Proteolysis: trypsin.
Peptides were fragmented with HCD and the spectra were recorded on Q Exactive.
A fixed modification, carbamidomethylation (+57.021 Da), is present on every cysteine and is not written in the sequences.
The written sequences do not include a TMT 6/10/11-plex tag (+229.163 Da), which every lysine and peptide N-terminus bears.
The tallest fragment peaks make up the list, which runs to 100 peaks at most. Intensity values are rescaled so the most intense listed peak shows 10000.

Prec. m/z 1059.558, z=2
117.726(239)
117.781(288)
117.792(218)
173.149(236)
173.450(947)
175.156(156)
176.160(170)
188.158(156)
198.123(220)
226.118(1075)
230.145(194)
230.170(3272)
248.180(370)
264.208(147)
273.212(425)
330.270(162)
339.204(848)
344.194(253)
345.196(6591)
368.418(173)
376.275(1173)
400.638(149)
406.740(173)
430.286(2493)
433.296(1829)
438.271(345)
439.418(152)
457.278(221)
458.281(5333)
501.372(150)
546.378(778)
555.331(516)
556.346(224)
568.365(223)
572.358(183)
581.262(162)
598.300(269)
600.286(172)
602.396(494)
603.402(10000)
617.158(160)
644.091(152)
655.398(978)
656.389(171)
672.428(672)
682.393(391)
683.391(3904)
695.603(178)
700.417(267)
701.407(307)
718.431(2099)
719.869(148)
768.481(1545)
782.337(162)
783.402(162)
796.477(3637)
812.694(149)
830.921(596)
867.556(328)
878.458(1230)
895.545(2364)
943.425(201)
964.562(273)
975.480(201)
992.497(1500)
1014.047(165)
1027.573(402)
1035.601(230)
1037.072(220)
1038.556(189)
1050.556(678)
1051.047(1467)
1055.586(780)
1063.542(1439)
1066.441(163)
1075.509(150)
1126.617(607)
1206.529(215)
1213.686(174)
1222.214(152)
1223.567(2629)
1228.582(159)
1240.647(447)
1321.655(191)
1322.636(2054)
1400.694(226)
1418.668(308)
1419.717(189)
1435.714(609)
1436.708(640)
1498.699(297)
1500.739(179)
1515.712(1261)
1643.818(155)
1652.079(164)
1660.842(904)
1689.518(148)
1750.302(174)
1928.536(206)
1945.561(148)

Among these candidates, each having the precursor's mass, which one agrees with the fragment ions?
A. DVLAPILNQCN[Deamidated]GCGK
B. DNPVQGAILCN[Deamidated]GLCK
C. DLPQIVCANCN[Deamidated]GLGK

DLPQIVCANCN[Deamidated]GLGK, labeled C. Match counts for b and y ions: 3 for A, 2 for B and 24 for C.

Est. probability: 0.99
Peak annotations: internal PQ-CO (198.123), internal PQ (226.118), cleaved tag (230.170), internal LPQ (339.204), b1 (345.196), y1 (376.275), a2 (430.286), y2 (433.296), internal PQIV (438.271), b2 (458.281), y3 (546.378), b3 (555.331), internal PQIVC (598.300), y4 (603.402), a4 (655.398), b4 (683.391), y5-NH3 (701.407), y5 (718.431), a5 (768.481), b5 (796.477), y13++ (830.921), y6 (878.458), b6 (895.545), y7-NH3 (975.480), y7 (992.497), a7 (1027.573), b7-NH3 (1038.556), precursor-H2O++ (1050.556), precursor-NH3++ (1051.047), b7 (1055.586), y8 (1063.542), b8 (1126.617), y9-NH3 (1206.529), y9 (1223.567), b9 (1240.647), y10 (1322.636), b10 (1400.694), y11 (1435.714), y11 isotope (1436.708), b11-NH3 (1498.699), b11 (1515.712), y13-NH3 (1643.818), y13 (1660.842)